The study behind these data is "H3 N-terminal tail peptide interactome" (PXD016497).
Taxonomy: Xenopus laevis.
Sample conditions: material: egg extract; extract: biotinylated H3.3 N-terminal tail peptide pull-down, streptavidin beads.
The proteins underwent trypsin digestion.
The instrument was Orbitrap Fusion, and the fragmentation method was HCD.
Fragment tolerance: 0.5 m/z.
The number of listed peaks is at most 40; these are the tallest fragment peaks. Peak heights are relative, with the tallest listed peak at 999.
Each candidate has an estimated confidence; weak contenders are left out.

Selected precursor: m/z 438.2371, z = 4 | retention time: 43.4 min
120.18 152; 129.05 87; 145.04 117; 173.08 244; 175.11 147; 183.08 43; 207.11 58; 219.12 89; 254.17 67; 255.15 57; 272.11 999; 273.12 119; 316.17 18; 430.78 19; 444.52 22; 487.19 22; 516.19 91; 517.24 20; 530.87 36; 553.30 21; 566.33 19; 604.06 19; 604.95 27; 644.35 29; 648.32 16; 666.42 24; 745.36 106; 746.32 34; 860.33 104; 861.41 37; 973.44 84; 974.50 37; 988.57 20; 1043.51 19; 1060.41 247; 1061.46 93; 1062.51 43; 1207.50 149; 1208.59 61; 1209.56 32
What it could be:
1. DREAWFPASFVRLR (confidence 0.45)
2. ATVFSLDTKPRFDPR (confidence 0.30)
The fragments do not clearly separate these candidates.
Ions assigned, assuming the first: 175.11 is y1; 145.04 is y2^2+; 272.11 is b2; 973.44 is b8; 487.19 is b8^2+; 1060.41 is b9; 530.87 is b9^2+; 1207.50 is b10; 666.42 is y11-18^2+; 254.17 is b2-18; 120.18 is immonium F; 974.50 is b8 isotope; 1061.46 is b9 isotope; 1208.59 is b10 isotope